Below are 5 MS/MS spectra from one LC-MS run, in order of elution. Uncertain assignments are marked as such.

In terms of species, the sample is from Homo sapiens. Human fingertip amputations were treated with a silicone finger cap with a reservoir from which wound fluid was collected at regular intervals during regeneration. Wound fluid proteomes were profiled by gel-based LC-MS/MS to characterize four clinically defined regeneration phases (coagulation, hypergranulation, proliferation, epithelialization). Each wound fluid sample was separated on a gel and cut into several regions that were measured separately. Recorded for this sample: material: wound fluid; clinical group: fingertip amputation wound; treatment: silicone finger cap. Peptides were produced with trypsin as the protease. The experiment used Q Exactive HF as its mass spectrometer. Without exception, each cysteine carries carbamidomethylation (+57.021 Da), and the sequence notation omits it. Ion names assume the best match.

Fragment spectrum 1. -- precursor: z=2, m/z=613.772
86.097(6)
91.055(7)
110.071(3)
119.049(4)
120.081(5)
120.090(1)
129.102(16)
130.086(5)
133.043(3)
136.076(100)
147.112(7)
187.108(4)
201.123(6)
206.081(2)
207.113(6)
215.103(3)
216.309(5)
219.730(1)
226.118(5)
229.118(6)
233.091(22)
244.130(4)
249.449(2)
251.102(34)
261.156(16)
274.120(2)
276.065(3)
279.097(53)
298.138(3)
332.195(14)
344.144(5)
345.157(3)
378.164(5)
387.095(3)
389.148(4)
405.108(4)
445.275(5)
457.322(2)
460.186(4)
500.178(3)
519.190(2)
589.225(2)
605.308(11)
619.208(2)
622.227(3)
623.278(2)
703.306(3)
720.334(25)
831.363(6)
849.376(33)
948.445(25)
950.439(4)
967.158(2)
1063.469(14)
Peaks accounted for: 147.112 [y_1] | 849.376 [y_8] | 948.445 [y_9] | 1063.469 [y_10] | 279.097 [b_2] | 378.164 [b_3] | 129.102 [y_1-H2O] | 130.086 [y_1-NH3] | 831.363 [y_8-H2O] | 251.102 [a_2] | 187.108 [internal DV-CO] | 215.103 [internal DV] | 274.120 [internal AAM] | 136.076 [Imm-Y]
Candidate sequences:
1. YDVAAMGQDEK (90%)
Explained intensity: 59% | Organism: Homo sapiens

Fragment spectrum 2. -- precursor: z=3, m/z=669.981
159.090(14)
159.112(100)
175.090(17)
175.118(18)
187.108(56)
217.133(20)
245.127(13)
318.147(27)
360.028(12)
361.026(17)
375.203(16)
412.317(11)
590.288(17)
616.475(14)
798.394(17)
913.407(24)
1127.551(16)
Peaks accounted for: 375.203 [y_4] | 245.127 [y_5++] | 590.288 [y_6] | 798.394 [y_8] | 913.407 [y_9] | 1127.551 [y_11] | 187.108 [b_2] | 318.147 [b_3] | 159.112 [a_2]
Candidate sequences:
1. SVMAPFTM[Oxidation]TIDAHTNGNGK (80%)
2. SVM[Oxidation]APFTMTIDAHTNGNGK (10%)
The fragments leave the site open.
Organism: Homo sapiens

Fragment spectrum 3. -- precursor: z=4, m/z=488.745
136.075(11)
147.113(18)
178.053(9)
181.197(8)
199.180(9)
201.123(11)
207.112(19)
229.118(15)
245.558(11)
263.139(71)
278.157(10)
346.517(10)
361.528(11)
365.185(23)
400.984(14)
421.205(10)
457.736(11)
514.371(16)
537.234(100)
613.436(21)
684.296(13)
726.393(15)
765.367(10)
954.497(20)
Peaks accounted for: 147.113 [y_1] | 365.185 [y_3] | 537.234 [y_5] | 684.296 [y_6] | 726.393 [b_6] | 954.497 [b_8] | 201.123 [internal LD-CO] | 229.118 [internal LD]
Candidate sequences:
1. KHEAFLLDLNSFGDSMK (90%)
Explained intensity: 46% | Organism: Homo sapiens

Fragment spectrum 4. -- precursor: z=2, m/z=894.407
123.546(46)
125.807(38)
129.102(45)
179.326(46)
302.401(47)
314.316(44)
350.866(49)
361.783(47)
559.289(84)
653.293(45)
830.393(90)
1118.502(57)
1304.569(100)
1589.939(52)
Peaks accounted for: 559.289 [y_4] | 830.393 [y_7] | 1118.502 [y_9] | 1304.569 [y_10] | 129.102 [y_1-H2O]
Candidate sequences:
1. GPDTLWQCPSSPWEK (90%)
Explained intensity: 47% | Organism: Homo sapiens

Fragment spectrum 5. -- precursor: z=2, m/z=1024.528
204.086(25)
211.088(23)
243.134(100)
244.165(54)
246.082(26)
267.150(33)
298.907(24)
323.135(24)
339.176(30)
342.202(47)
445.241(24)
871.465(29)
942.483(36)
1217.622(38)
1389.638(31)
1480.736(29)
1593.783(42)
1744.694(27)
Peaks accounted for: 244.165 [y_2] | 445.241 [y_4] | 871.465 [y_8] | 1217.622 [y_11] | 1593.783 [y_14] | 243.134 [b_2] | 342.202 [b_3]
Candidate sequences:
1. LEVLNFDFQANAQLSNPK (90%)
Explained intensity: 52% | Organism: Homo sapiens